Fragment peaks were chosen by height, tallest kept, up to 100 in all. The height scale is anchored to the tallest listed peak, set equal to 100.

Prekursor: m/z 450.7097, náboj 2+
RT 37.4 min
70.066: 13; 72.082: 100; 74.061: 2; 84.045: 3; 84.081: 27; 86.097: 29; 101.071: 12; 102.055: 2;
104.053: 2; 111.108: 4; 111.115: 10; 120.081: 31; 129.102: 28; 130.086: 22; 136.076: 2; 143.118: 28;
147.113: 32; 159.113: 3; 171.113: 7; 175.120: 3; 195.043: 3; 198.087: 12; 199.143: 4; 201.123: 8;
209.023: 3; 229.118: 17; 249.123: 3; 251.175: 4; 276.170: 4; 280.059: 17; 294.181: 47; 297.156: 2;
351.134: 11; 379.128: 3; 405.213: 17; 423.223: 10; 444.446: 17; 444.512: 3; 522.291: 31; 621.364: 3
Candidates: {"GC(+47.98)AVVEFK": "highly likely"}
Formula: C38H61N9O14S; Precursor mass error: -1.1 ppm; Intensity explained: 78%; Bonds covered: 6 of 7; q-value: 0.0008; Source protein: Heterogeneous nuclear ribonucleoprotein M (HNRNPM, P52272); Precursor neutral mass: 899.405 Da
Fragment assignments: 147.113 (y1), 294.181 (y2), 423.223 (y3), 522.291 (y4), 621.364 (y5), 209.023 (b2), 280.059 (b3), 379.128 (b4), 129.102 (y1-H2O), 130.086 (y1-NH3), 276.170 (y2-H2O), 405.213 (y3-H2O), 351.134 (a4), 143.118 (internal AV-CO), 171.113 (internal AV), 199.143 (internal VV), 201.123 (internal VE-CO), 229.118 (internal VE), 72.082 (imm. V), 84.045 (imm. E-H2O), 84.081 (imm. K-NH3), 102.055 (imm. E), 120.081 (imm. F)

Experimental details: Sample organism: Homo sapiens. Conditions of this sample: strain: Flp-In T-REx HEK293; material: cell lysate; genotype: stable expression of EGFP-CALCOCO1; treatment: bait: EGFP-CALCOCO1; extract: GFP immunoprecipitate. Digestion: trypsin. Spectra from Q Exactive, fragmentation method HCD.